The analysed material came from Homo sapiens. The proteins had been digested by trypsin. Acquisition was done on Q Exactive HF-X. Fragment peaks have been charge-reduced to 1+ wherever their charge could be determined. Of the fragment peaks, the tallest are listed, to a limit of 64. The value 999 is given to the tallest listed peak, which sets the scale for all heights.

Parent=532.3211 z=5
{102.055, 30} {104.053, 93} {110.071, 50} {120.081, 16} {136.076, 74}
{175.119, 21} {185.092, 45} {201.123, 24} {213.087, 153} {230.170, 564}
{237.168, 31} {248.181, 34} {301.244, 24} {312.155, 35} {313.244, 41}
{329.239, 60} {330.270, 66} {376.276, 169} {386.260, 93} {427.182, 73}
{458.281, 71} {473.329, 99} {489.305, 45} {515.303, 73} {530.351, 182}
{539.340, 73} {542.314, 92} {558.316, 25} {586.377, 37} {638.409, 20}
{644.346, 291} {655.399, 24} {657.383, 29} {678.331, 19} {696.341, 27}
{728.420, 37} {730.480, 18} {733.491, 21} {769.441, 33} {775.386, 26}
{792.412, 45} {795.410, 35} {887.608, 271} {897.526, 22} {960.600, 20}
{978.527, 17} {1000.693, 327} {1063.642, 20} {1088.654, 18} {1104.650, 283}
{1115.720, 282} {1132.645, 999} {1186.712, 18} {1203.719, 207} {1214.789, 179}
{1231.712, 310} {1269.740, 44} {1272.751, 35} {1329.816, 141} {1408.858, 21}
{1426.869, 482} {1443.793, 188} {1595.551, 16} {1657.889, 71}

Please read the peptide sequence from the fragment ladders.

The precursor ion (m/z 532.3211, charge 5+) has a neutral mass of 2656.569 Da.

For the y series, read from the C-terminus and start from water plus a proton (19.018):
y1 376.276: +357.258 = K(+229.16)
y2 473.329: +97.053 = P
y3 530.351: +57.022 = G
y4 887.608: +357.257 = K(+229.16)
y5 1000.693: +113.085 = L/I
y6 1115.720: +115.027 = D
y7 1214.789: +99.069 = V
y8 1329.816: +115.027 = D
y9 1426.869: +97.053 = P
What is left from the last y ion to MH+: 1230.71 = a stretch that the mass alone does not identify

b ladder from the N-terminus, baseline proton = 1.007:
b1 329.239: +328.232 = V with the terminal +229.16
b2 458.281: +129.042 = E
b3 515.303: +57.022 = G
b4 644.346: +129.043 = E
b5 775.386: +131.040 = M
b6 1132.645: +357.259 = K(+229.16)
b7 1231.712: +99.067 = V
b9 1443.793: +212.081 = possibly D + P
b11 1657.889: +214.096 = possibly D + V

Match: [+229.1629]-VEGEMK[+229.1629]VPDVDIK[+229.1629]GPK[+229.1629], calculated mass 2656.564 Da. Caveat: nothing in these steps tells L from I.

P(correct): 0.99
Peaks accounted for: {"y1+": 376.28, "y2+": 473.33, "y2++": 237.17, "y3+": 530.35, "y4+": 887.61, "y5+": 1000.69, "y6+": 1115.72, "y7+": 1214.79, "y8+": 1329.82, "y9+": 1426.87, "b1+": 329.24, "b2+": 458.28, "b3+": 515.30, "b4+": 644.35, "b5+": 775.39, "b6+": 1132.65, "b7+": 1231.71, "b9+": 1443.79, "b11+": 1657.89, "y9-H2O+": 1408.86, "b6-NH3++": 558.32, "a1+": 301.24, "a6+": 1104.65, "a7+": 1203.72, "internal PD-CO": 185.09, "internal PD": 213.09, "internal VPD": 312.16, "internal PDVD": 427.18, "internal MK[+229.1629]": 489.31, "internal DIK[+229.1629]": 586.38, "internal PDVDIK[+229.1629]": 897.53, "imm(E)": 102.06, "imm(M)": 104.05, "whole tag": 230.17}